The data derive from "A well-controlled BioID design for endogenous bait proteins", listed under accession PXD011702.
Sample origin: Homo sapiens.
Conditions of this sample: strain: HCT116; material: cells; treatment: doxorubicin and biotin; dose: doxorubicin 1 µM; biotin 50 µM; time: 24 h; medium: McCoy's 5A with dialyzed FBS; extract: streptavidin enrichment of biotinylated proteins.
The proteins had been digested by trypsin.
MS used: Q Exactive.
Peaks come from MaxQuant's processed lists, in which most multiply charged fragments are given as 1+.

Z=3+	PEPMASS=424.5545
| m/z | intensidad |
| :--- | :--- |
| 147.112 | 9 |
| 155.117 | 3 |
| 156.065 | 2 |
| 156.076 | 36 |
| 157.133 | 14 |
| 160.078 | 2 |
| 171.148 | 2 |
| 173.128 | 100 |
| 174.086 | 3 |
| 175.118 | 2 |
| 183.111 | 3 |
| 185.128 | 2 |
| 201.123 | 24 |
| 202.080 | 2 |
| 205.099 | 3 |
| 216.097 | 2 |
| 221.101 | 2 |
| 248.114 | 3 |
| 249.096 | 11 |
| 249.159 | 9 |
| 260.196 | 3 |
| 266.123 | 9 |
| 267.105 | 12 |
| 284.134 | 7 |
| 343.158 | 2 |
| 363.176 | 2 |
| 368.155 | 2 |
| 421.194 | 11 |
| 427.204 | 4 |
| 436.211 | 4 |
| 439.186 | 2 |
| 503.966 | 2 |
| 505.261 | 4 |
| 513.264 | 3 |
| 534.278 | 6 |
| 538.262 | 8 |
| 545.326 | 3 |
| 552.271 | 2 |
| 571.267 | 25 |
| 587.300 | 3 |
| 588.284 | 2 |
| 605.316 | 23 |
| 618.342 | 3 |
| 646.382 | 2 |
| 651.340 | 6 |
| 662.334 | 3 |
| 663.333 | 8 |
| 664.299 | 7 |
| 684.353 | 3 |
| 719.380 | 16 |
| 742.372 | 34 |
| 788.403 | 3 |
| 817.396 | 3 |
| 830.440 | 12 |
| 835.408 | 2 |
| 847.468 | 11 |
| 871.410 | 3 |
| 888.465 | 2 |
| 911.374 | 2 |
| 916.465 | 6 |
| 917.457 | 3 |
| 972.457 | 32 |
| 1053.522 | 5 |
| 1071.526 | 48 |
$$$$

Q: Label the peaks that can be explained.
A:
- 156.076: y1
- 284.134: y2
- 421.194: y3
- 534.278: y4
- 605.316: y5
- 742.372: y6
- 871.410: y7
- 436.211: y7 2+
- 972.457: y8
- 1071.526: y9
- 201.123: b2
- 266.123: y2-H2O
- 267.105: y2-NH3
- 588.284: y5-NH3
- 363.176: y6-NH3 2+
- 427.204: y7-H2O 2+
- 1053.522: y9-H2O
- 183.111: b2-H2O
- 173.128: a2
- 157.133: AL-CO internal
- 185.128: AL internal
- 368.155: TEH internal

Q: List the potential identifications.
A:
1. TVVTEHALHQH [99%]